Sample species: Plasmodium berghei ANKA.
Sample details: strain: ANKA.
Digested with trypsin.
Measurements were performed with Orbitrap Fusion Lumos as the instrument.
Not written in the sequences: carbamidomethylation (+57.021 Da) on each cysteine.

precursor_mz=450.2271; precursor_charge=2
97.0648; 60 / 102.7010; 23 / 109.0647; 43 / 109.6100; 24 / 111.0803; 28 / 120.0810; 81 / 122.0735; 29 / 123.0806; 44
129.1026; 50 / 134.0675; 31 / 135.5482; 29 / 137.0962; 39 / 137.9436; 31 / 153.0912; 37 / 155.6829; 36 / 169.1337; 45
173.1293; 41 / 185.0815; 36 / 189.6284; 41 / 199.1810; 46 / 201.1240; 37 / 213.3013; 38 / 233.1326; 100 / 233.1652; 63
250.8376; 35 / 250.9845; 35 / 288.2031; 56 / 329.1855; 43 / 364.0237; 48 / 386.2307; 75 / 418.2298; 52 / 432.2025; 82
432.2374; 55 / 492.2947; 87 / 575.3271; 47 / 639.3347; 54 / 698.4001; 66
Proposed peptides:
1. M[+15.9949]LM[+15.9949]FGLR (95%)
Chemical formula: C39H66N10O10S2; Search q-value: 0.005; Protein: Glideosome-associated connector (PBANKA_1137800, A0A509APX7); Position in protein: 30-36; Precursor neutral mass: 898.440 Da
Fragment assignments:
* 120.08 = imm(F)
* 233.13 = a2
* 288.20 = y2
* 418.23 = prec-CH4SO²⁺
* 492.29 = y4
* 575.33 = y5-CH4SO
* 639.33 = y5